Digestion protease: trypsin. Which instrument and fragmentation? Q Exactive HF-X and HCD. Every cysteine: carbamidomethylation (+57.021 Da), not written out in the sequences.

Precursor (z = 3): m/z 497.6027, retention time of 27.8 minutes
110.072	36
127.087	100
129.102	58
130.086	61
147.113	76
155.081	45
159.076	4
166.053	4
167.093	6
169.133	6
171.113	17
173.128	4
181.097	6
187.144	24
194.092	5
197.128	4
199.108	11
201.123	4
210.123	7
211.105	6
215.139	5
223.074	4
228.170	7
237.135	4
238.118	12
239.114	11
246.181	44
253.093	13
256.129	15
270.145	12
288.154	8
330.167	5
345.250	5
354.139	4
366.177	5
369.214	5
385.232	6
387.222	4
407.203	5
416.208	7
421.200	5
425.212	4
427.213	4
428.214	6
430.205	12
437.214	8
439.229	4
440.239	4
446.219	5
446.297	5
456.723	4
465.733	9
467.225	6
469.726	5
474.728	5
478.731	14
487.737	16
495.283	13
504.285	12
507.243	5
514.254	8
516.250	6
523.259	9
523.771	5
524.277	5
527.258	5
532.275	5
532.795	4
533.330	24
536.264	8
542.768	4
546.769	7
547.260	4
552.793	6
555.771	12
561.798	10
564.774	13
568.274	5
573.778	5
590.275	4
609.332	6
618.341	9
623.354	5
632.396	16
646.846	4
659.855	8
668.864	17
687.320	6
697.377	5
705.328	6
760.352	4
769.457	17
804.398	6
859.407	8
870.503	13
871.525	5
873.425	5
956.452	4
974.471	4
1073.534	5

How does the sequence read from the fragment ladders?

In neutral form, the 3+ precursor at m/z 497.6027 has a mass of 1489.786 Da.

y ions, from the C-terminus, starting at water plus a proton (19.018):
y1 147.113: +128.095 = K
y2 246.181: +99.068 = V
y3 345.250: +99.069 = V
y4 446.297: +101.047 = T
y5 533.330: +87.033 = S
y6 632.396: +99.066 = V
y7 769.457: +137.061 = H
y8 870.503: +101.046 = T
Between the last y ion and the whole peptide (MH+): 620.29 = a gap that this step does not resolve

b ladder from the N-terminus, baseline proton = 1.007:
b2 155.081: +154.074 = possibly G + P
b3 256.129: +101.048 = T
b4 369.214: +113.085 = L/I
b? 859.407: +490.193 = a gap that this step does not resolve

Across the two ladders, b 369.214 to the complement of y 870.503: 252.08 = possibly D + H

Reading, N- to C-terminus: <gap 154.074>TL<gap 252.08>THVSTVVK (unresolved stretches are given as masses). Mass does not tell L from I, so L stands for either.

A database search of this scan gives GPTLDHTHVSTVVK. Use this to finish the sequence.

154.074 = GP (calculated 154.074)
252.08 = DH (calculated 252.086)
Calculated mass 1489.789 Da; observed 1489.786 Da.

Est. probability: 0.99
Fragment matches:
  110.072 imm H
  127.087 a2
  129.102 y1-H2O
  130.086 y1-NH3
  147.113 y1
  155.081 b2
  171.113 int(PT-CO)
  173.128 y3²⁺
  181.097 int(PT-H2O)
  199.108 int(PT)
  201.123 int(TV)
  215.139 y4-NH3²⁺
  228.170 y2-H2O
  237.135 int(HV)
  238.118 b3-H2O
  239.114 int(HT)
  246.181 y2
  253.093 int(DH)
  256.129 b3
  270.145 int(VST-H2O)
  288.154 int(VST)
  330.167 int(TLD)
  345.250 y3
  354.139 int(DHT)
  366.177 int(LDH)
  369.214 b4
  385.232 y7²⁺
  387.222 int(VSTV)
  421.200 b8-H2O²⁺
  425.212 int(THVS)
  430.205 b8²⁺
  446.297 y4
  467.225 int(TLDH)
  495.283 y9-H2O²⁺
  504.285 y9²⁺
  514.254 b10-H2O²⁺
  523.259 b10²⁺
  533.330 y5
  552.793 y10-H2O²⁺
  561.798 y10²⁺
  564.774 b11-H2O²⁺
  573.778 b11²⁺
  609.332 y11-H2O²⁺
  618.341 y11²⁺
  632.396 y6
  659.855 y12-H2O²⁺
  668.864 y12²⁺
  769.457 y7
  859.407 b8
  870.503 y8